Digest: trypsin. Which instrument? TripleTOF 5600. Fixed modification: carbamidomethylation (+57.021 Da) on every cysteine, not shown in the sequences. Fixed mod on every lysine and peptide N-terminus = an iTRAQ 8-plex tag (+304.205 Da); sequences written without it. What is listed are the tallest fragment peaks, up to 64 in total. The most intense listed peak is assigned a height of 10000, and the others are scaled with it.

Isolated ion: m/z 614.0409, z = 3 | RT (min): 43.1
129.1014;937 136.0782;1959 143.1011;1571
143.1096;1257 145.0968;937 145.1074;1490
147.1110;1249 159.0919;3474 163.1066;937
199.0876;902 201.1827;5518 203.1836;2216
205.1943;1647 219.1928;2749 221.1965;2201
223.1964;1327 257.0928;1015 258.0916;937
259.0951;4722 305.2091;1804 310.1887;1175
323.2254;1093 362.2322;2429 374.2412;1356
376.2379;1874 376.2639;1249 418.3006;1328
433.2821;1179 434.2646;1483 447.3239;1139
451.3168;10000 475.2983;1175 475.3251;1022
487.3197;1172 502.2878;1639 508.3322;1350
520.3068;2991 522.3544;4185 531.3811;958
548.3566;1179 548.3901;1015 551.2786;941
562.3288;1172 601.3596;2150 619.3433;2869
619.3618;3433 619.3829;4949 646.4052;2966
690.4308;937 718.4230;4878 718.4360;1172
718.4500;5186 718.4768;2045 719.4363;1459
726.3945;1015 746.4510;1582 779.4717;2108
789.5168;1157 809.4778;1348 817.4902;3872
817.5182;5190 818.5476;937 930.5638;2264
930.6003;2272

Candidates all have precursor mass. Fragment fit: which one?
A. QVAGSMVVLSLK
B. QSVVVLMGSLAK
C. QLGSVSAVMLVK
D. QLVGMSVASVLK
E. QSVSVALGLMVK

Option B, QSVVVLMGSLAK. How many b and y ions match? 2 for A, 7 for B, 2 for C, 1 for D and 3 for E.

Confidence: secure
Interpreted peaks: y(1)+ (451.32); b(5)+ (817.52); y(2)+ (522.35); b(3)+ (619.36); b(2)+ (520.31); b(6)+ (930.60); b(3)-H2O+ (601.36); b(2)-H2O+ (502.29); b(4)+ (718.44); a(5)+ (789.52)